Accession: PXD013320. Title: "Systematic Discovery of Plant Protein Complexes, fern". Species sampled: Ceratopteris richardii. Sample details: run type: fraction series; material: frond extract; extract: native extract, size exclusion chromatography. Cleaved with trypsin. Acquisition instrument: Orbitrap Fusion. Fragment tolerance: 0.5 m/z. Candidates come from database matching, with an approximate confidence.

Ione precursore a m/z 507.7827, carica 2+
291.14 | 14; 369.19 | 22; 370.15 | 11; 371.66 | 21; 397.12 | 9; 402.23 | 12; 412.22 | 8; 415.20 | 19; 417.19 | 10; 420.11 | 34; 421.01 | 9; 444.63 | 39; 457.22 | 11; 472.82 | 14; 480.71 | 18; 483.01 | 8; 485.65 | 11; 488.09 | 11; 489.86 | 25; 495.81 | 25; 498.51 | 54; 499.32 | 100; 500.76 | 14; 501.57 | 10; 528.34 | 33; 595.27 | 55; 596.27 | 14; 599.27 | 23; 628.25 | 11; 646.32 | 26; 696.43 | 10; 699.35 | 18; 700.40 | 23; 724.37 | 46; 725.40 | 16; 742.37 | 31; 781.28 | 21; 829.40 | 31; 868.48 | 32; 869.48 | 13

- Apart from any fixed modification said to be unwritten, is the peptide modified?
  No, none to report.

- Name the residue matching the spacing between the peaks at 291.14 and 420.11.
  Subtraction gives 128.97, which matches the residue mass of glutamate (E) (129.04).

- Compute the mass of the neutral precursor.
  The calculation (m/z − 1.00728) × 2 returns 1013.551 Da.

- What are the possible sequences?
  RLVPEEGSK, 99%

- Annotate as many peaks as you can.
  291.14: y3, 369.19: b3, 420.11: y4, 421.01: y4 iso1, 498.51: precursor-H2O++, 595.27: b5, 596.27: b5 iso1, 628.25: y6-H2O, 646.32: y6, 724.37: b6, 725.40: b6 iso1, 781.28: b7, 868.48: b8, 869.48: b8 iso1

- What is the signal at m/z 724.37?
  m/z 724.37, ion b6, the first 6 residues (RLVPEE), charge 1+.

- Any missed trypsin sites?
  Cleavage was missed after R1, for a total of 1.